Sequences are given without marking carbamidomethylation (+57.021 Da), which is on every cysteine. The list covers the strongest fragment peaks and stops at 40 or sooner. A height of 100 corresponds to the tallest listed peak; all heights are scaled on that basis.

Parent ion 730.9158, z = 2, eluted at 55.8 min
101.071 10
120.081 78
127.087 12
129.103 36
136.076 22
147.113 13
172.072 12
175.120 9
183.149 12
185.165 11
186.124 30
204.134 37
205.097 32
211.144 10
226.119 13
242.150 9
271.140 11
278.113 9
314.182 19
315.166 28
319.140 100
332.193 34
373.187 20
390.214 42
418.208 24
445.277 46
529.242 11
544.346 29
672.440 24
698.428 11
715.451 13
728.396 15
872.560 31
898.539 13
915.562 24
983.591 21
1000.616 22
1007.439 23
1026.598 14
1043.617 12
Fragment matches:
y(1) +K: 147.11
y(2) +G: 204.13
y(3) +Q: 332.19
y(4) +I: 445.28
y(5) +V: 544.35
y(6) +K[Carbamyl]: 715.45
y(8) +SI: 915.56
y(9) +Q: 1043.62
b(2) +FG: 205.10
b(3) +N: 319.14
b(4) +V: 418.21
y(1)-H2O: 129.10
y(2)-H2O: 186.12
y(3)-H2O: 314.18
y(3)-NH3: 315.17
y(8)-NH3: 898.54
y(9)-NH3: 1026.60
b(5)-NH3: 529.24
a(4): 390.21
internal-GN: 172.07
internal-IQ: 242.15
internal-GNV: 271.14
imm. Q: 101.07
imm. F: 120.08
Ranked matches:
  FGNVQSIK[Carbamyl]VIQGK | good, 85%
Modifications: carbamylation on K8
Elemental formula: C65H109N19O19
Calculated monoisotopic mass: 1459.8147 Da
Bonds covered: 10 of 12
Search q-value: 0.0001
Protein: RRM domain-containing protein (DPMN_017848, A0A9D4S7U8)
Position in protein: 187-199
Protein's organism: Dreissena polymorpha
Observed mass: 1459.817 Da

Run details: The sample was sourced from Dreissena polymorpha. Digestion protease: trypsin. Instrument used: Q Exactive.